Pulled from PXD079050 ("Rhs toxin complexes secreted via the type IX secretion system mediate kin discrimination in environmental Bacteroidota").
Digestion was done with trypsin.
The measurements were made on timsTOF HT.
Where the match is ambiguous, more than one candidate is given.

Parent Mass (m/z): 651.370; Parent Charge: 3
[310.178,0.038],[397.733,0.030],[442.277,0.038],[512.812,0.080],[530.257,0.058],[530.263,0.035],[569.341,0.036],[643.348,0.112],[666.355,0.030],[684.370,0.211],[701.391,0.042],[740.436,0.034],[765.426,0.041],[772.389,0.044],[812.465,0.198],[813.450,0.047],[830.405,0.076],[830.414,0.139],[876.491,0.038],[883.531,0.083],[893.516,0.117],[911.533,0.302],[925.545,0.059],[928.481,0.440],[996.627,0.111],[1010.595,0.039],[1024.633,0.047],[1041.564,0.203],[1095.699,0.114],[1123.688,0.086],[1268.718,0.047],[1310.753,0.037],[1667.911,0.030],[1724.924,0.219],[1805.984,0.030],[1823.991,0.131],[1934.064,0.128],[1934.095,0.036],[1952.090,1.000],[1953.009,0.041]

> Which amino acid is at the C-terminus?
It is lysine (K).

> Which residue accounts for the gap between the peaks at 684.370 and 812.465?
A gap of 128.095 fits lysine (K), residue mass 128.095.

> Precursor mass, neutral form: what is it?
Result 1951.088 Da; calc: (m/z − 1.00728) × 3.

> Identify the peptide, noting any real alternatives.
{"KVGVNADKVIVGEIGYYK": "99%"}

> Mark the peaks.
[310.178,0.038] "y2",[397.733,0.030] "b8-H2O++",[442.277,0.038] "none",[512.812,0.080] "b10++",[530.257,0.058] "none",[530.263,0.035] "y4",[569.341,0.036] "b6",[643.348,0.112] "y5",[666.355,0.030] "b7-H2O",[684.370,0.211] "b7",[701.391,0.042] "none",[740.436,0.034] "b15++",[765.426,0.041] "none",[772.389,0.044] "y6",[812.465,0.198] "b8",[813.450,0.047] "b16-NH3++",[830.405,0.076] "none",[830.414,0.139] "none",[876.491,0.038] "none",[883.531,0.083] "none",[893.516,0.117] "b9-H2O",[911.533,0.302] "b9",[925.545,0.059] "none",[928.481,0.440] "y8",[996.627,0.111] "none",[1010.595,0.039] "none",[1024.633,0.047] "none",[1041.564,0.203] "y9",[1095.699,0.114] "a11",[1123.688,0.086] "b11",[1268.718,0.047] "y11",[1310.753,0.037] "none",[1667.911,0.030] "y15",[1724.924,0.219] "y16",[1805.984,0.030] "b17",[1823.991,0.131] "y17",[1934.064,0.128] "none",[1934.095,0.036] "none",[1952.090,1.000] "parent",[1953.009,0.041] "none"

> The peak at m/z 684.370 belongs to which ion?
The signal at m/z 684.370 corresponds to b7, namely the first 7 residues (KVGVNAD), charge 1+.

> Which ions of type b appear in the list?
b6, b7, b8, b9, b10, b11, b15 and b17.

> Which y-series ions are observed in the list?
y2, y4, y5, y6, y8, y9, y11, y15, y16 and y17.

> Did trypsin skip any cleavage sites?
The sequence shows 2: after K1 and K8.